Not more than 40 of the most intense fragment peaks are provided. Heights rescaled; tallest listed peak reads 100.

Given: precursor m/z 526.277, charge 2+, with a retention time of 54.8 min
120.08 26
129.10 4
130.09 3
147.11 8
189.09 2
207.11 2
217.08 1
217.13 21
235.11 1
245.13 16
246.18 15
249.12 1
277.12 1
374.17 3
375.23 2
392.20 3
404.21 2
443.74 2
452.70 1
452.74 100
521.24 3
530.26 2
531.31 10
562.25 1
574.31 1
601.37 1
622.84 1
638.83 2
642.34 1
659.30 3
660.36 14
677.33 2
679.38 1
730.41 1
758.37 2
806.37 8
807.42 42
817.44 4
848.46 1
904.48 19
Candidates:
- FPFEGVEVK - 99%
Modifications: none | Formula: C51H74N10O14 | Calculated mass: 1050.5386 Da | Intensity explained: 93% | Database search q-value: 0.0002 | Neutral mass: 1050.539 Da | Order taken from the database: G5-V6
Assignments:
120.08 26 immonium F
129.10 4 y1-H2O
130.09 3 y1-NH3
147.11 8 y1
189.09 2 unknown
207.11 2 unknown
217.08 1 unknown
217.13 21 a2
235.11 1 unknown
245.13 16 b2
246.18 15 y2
249.12 1 FE-CO internal
277.12 1 FE internal
374.17 3 PFE internal
375.23 2 y3
392.20 3 b3
404.21 2 y7++
443.74 2 y8-H2O++
452.70 1 unknown
452.74 100 y8++
521.24 3 b4
530.26 2 PFEGV internal
531.31 10 y5
562.25 1 unknown
574.31 1 unknown
601.37 1 unknown
622.84 1 unknown
638.83 2 unknown
642.34 1 y6-H2O
659.30 3 PFEGVE internal
660.36 14 y6
677.33 2 b6
679.38 1 unknown
730.41 1 unknown
758.37 2 unknown
806.37 8 b7
807.42 42 y7
817.44 4 unknown
848.46 1 unknown
904.48 19 y8

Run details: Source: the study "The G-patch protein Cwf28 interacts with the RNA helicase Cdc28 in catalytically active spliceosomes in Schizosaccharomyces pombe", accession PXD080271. Organism(s): Schizosaccharomyces pombe. Experimental condition: strain: h- cwf28-TAP::KanMX4; genotype: Cwf28 C-terminally TAP-tagged; material: tandem affinity purification eluate from cells; treatment: bait: Cwf28-TAP; medium: YE + 5S, 32 °C; extract: tandem affinity purification, tryptic digest. The protease used was trypsin. Spectra were acquired by HCD fragmentation; the instrument was LTQ Orbitrap Elite.